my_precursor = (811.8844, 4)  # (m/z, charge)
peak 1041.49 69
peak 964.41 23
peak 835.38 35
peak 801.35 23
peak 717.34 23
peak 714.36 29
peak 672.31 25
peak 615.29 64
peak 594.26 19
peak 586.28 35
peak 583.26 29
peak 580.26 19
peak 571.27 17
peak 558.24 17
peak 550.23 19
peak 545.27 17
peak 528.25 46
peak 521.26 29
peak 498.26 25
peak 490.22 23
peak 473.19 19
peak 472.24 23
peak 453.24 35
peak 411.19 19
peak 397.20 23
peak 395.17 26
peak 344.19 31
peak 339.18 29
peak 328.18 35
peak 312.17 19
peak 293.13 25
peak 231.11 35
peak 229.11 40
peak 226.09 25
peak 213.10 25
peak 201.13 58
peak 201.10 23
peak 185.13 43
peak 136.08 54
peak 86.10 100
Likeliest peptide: TEIQEAYENIDIEDLIANEPMVVSMSYK 90%
Molecular formula: C141H222N32O51S2
Precursor mass error: -3.6 ppm
Share of listed intensity explained: 24%
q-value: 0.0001
Protein match: DNA gyrase subunit A (gyrA, A0A7K1P1S5)
Organism: Helicobacter pylori
Fragment ions: 344.19: b_3; 472.24: b_4; 473.19: internal DIED; 521.26: y_9++; 528.25: y_4; 615.29: y_5; 672.31: b_6; 714.36: y_6; 835.38: b_7

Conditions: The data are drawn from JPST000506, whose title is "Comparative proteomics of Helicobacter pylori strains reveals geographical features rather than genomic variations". Recorded for this sample: organism: Helicobacter pylori. Enzyme used for proteolysis: trypsin.